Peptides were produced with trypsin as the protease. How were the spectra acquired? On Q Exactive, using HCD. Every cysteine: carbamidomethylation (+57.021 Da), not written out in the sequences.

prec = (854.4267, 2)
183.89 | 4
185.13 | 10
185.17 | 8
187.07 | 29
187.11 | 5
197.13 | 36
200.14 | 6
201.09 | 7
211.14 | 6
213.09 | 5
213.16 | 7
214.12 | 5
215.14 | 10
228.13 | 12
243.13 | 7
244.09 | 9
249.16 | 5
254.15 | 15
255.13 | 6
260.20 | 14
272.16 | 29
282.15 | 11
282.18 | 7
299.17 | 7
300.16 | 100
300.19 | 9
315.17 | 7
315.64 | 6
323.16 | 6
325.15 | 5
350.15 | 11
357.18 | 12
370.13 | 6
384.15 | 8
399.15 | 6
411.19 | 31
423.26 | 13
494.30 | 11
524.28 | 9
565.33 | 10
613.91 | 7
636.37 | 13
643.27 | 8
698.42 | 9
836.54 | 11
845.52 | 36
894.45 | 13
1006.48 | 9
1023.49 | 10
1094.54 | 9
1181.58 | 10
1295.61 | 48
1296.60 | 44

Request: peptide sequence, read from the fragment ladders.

Converting the precursor at m/z 854.4267 (2+) to neutral mass gives 1706.839 Da.

For the y series, read from the C-terminus and start from water plus a proton (19.018):
y2 260.20: +241.18 = a gap that may be K + L/I (this step gives no order)
y3 423.26: +163.06 = Y
y4 494.30: +71.04 = A
y5 565.33: +71.03 = A
y6 636.37: +71.04 = A
y8 894.45: +258.08 = possibly E + E
y9 1023.49: +129.04 = E
y10 1094.54: +71.05 = A
y11 1181.58: +87.04 = S
y? 1295.61: +114.03 = possibly N, or G + G
What remains between the final y ion and the whole peptide (MH+)? 412.24 = an open gap

That gives (412.24 Da)(114.03 Da)SAE(258.08 Da)AAAY(241.18 Da); these steps do not settle the rest.

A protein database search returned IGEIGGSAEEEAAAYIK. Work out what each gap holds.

412.24 = IGEI (calculated 412.232)
114.03 = GG (calculated 114.043)
258.08 = EE (calculated 258.085)
241.18 = IK (calculated 241.179)
Whole peptide: calculated 1706.836 Da, measured 1706.839.

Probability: 0.99
Fragment ions: y2 = 260.20, y3 = 423.26, y4 = 494.30, y5 = 565.33, y6 = 636.37, y8 = 894.45, y9 = 1023.49, y10 = 1094.54, y11 = 1181.58, y13 = 1295.61, b3 = 300.16, y9-NH3 = 1006.48, b3-H2O = 282.15, a3 = 272.16, GE internal = 187.07, AE internal = 201.09, AAA internal = 214.12, EI-CO internal = 215.14, IGG internal = 228.13, EI internal = 243.13, IGGS internal = 315.17, GEIG internal = 357.18